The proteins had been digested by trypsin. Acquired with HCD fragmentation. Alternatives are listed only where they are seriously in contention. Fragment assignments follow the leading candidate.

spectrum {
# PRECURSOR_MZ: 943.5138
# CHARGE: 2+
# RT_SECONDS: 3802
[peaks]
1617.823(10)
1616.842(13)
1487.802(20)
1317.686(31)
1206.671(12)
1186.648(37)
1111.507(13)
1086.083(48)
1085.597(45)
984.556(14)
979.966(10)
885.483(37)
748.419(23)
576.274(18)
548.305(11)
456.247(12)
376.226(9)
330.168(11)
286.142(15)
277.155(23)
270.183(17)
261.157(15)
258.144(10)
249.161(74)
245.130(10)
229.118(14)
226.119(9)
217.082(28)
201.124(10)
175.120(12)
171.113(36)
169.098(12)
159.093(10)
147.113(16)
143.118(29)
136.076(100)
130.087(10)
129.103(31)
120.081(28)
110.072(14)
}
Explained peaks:
- y1, 147.113
- y5, 548.305
- y7, 748.419
- y8, 885.483
- y9, 984.556
- y10, 1085.597
- y11, 1186.648
- y12, 1317.686
- y14, 1487.802
- y15, 1616.842
- b2, 171.113
- b3, 270.183
- b5, 456.247
- y1-18, 129.103
- y1-17, 130.087
- y2-17, 258.144
- a2, 143.118
- internal-TV, 201.124
- internal-VE, 229.118
- internal-VEG, 286.142
- immonium H, 110.072
Candidates, best first: {"GIVEGLMTTVHSLTATQK": "tentative", "GIVEGLMTTVHSITATQK": "tentative"}
Precursor neutral mass: 1885.013 Da